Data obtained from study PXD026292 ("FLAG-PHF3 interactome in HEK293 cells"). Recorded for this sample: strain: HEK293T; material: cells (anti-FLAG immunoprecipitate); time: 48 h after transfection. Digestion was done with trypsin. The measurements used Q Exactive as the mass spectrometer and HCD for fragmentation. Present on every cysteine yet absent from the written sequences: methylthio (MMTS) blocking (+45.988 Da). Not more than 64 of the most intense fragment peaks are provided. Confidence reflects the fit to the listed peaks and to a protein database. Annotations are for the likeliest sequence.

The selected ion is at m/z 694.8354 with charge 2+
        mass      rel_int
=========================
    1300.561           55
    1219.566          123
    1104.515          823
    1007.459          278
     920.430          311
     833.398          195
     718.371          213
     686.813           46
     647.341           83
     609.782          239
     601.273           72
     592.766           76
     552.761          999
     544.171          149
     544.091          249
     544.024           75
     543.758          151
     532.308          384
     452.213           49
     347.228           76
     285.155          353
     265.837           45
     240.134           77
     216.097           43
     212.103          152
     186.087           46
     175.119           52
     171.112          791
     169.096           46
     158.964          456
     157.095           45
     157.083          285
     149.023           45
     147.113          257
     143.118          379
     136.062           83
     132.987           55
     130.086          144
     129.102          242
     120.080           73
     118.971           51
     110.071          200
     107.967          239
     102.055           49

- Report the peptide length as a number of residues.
  A total of 14 residues.

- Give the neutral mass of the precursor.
  Result 1387.656 Da; calc: (m/z − 1.00728) × 2.

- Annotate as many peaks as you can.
  147.11 (y(1) +K) | 347.23 (y(3) +SL) | 532.31 (y(5) +GQ) | 647.34 (y(6) +D) | 718.37 (y(7) +A) | 833.40 (y(8) +D) | 920.43 (y(9) +S) | 1007.46 (y(10) +S) | 1104.52 (y(11) +P) | 552.76 (y(11)++) | 609.78 (y(12)++ +N) | 171.11 (b(2) +VA) | 285.16 (b(3) +N) | 129.10 (y(1)-H2O) | 130.09 (y(1)-NH3) | 543.76 (y(11)-H2O++) | 601.27 (y(12)-NH3++) | 452.21 (b(5)-NH3) | 143.12 (a(2)) | 186.09 (internal AN) | 212.10 (internal NP) | 216.10 (internal QS)

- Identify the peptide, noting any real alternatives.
  VANPSSDADGQSLK (prob. 0.99)

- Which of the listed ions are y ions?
  y1, y3, y5, y6, y7, y8, y9, y10, y11 and y12.